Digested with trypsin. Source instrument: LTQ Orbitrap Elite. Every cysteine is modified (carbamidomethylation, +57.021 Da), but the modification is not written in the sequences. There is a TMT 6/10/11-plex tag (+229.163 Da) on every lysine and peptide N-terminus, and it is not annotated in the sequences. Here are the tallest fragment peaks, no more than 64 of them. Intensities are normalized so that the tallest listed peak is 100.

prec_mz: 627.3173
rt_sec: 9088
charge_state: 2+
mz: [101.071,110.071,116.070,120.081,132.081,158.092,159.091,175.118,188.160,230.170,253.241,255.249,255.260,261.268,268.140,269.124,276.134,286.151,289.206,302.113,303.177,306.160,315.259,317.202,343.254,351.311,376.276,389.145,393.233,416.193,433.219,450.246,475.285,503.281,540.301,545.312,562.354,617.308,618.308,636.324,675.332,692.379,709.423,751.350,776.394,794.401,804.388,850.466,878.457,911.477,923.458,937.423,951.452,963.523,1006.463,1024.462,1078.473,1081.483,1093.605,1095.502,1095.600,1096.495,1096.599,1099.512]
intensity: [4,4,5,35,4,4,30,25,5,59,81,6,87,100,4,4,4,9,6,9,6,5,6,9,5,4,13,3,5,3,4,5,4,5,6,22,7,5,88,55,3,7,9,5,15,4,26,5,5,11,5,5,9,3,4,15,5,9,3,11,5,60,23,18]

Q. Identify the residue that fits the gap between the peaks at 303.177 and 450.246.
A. Difference 147.069, in line with phenylalanine (F) (residue mass 147.068).

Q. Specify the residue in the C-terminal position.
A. R, arginine.

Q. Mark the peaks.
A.
175.118 y1 +R
303.177 y2 +Q
450.246 y3 +F
636.324 y4 +W
751.350 y5 +D
937.423 y6 +W
317.202 b1 +S
503.281 b2 +W
618.308 b3 +D
804.388 b4 +W
951.452 b5 +F
158.092 y1-NH3
286.151 y2-NH3
433.219 y3-NH3
289.206 a1
475.285 a2
776.394 a4
923.458 a5
101.071 imm(Q)
120.081 imm(F)
159.091 imm(W)
230.170 tag ion

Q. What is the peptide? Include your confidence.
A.
  SWDWFQR 99%

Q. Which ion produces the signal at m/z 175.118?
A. m/z 175.118: y1, the last residue (R), charge 1+.

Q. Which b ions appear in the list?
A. b1, b2, b3, b4 and b5.

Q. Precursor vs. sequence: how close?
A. Against the calculated m/z of 627.3169, the error is +0.7 ppm.